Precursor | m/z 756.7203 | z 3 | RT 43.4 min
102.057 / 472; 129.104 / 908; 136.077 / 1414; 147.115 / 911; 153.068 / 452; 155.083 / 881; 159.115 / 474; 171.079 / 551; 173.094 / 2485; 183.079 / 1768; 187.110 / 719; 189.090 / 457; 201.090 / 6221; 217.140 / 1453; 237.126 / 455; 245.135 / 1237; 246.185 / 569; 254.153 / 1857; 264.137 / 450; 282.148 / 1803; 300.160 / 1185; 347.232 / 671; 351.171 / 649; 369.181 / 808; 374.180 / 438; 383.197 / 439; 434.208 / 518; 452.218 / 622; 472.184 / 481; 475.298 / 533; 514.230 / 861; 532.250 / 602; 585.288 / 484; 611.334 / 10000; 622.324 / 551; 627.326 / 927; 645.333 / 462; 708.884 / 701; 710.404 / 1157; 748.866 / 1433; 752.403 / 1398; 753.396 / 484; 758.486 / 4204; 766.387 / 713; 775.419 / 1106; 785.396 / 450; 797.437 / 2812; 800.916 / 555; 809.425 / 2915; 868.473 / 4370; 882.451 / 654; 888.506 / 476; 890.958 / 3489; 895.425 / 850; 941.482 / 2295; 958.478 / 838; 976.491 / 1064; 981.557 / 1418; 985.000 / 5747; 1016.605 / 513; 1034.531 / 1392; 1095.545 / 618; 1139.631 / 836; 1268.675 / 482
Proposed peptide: EAVSTYNSGDLDKIYHQTVK (almost certain, 99%)
Modifications: none | Formula: C99H154N26O35 | Calculated monoisotopic mass: 2267.1070 Da | Precursor error: +14.1 ppm | Explained intensity: 50% | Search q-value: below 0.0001 | Neutral mass: 2267.139 Da | Order not fixed by the main ion series: E1-A2, G9-D12, Y15-H16
Marked peaks:
  102.057 a1
  129.104 y1-H2O
  136.077 imm(Y)
  147.115 y1
  159.115 internal VS-CO
  171.079 internal ST-H2O
  173.094 a2
  183.079 b2-H2O
  187.110 internal VS
  189.090 internal ST
  201.090 b2
  246.185 y2
  282.148 b3-H2O
  300.160 b3
  347.232 y3
  369.181 b4-H2O
  475.298 y4
  708.884 y12^2+
  752.403 y13^2+
  775.419 y6
  800.916 y14-NH3^2+
  809.425 y14^2+
  882.451 y15-NH3^2+
  888.506 y7
  890.958 y15^2+
  941.482 y16^2+
  976.491 y17-NH3^2+
  985.000 y17^2+
  1016.605 y8
  1034.531 y18^2+
Probable second peptide in the scan: MLEGTIASVPPQGGR/2 at m/z 756.90, with b2 245.135, b3 374.180, b5 532.250, y6 611.334, b6 645.333, y7 710.404, y8 797.437, y9 868.473, y10 981.557, y12 1139.631, y13 1268.675

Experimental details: Recorded for this sample: material: bacterial cells; medium: meat simulation medium; time: exponential growth phase. enzyme=trypsin. Recorded with HCD fragmentation (instrument: Q Exactive HF-X).